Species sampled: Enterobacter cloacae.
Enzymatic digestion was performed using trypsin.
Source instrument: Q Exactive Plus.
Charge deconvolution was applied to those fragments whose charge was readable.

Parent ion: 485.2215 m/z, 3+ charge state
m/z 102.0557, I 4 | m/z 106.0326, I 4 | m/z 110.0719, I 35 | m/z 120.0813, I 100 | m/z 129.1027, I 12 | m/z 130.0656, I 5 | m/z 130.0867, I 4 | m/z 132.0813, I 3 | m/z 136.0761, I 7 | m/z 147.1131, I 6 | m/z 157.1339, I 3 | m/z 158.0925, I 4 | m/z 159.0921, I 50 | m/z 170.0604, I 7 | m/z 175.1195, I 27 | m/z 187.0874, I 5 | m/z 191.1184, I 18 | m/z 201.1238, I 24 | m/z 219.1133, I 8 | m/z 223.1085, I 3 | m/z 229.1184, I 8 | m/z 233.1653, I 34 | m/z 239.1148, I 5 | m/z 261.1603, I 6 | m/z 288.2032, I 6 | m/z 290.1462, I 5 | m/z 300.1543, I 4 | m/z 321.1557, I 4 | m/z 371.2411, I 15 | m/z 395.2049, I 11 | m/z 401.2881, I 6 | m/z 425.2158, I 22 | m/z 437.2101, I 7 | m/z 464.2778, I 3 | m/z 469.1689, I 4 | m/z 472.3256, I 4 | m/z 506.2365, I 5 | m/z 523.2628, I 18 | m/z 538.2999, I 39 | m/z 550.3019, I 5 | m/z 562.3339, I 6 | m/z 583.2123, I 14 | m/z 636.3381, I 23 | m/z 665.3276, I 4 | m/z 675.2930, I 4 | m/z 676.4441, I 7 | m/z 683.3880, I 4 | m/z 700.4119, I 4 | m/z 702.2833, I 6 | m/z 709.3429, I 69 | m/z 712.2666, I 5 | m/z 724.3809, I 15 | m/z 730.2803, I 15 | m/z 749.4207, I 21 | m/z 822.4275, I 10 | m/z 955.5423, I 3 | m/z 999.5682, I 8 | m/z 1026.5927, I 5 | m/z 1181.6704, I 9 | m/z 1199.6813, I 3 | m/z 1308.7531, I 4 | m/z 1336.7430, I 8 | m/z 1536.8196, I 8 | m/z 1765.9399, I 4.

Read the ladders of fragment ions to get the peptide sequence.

With a charge of 3+, the precursor at m/z 485.2215 amounts to 1452.643 Da as a neutral molecule.

y series, read from the C-terminus, starting from water plus a proton (19.018):
y1 175.1195: +156.1017 = R
y3 425.2158: +250.0963 = a gap that could be S + Y
y4 538.2999: +113.0841 = L/I
y5 724.3809: +186.0810 = W
From the final y ion to the whole peptide (MH+): 729.27 = a stretch that the mass alone does not identify

b series, read from the N-terminus, beginning at a proton (1.007):
b2 239.1148: +238.1075 = a gap that could be H + T
b4 469.1689: +230.0541 = tentatively D + D
b5 583.2123: +114.0434 = N
b6 730.2803: +147.0680 = F

Partial sequence: [238.1075][230.0541]NFWL[250.0963]R. I and L are not distinguished.

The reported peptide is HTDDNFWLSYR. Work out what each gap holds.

238.1075: HT, 238.107 by calculation
230.0541: DD, 230.054 by calculation
250.0963: SY, 250.095 by calculation
Calculated mass 1452.642 Da; observed 1452.643 Da.

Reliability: almost certain, 99%
Fragment assignments: 175.1195 (y1) | 425.2158 (y3) | 538.2999 (y4) | 724.3809 (y5) | 239.1148 (b2) | 469.1689 (b4) | 583.2123 (b5) | 730.2803 (b6) | 158.0925 (y1-NH3) | 321.1557 (y2-NH3) | 712.2666 (b6-H2O) | 702.2833 (a6) | 201.1238 (internal LS) | 110.0719 (immonium H) | 120.0813 (immonium F) | 136.0761 (immonium Y) | 159.0921 (immonium W)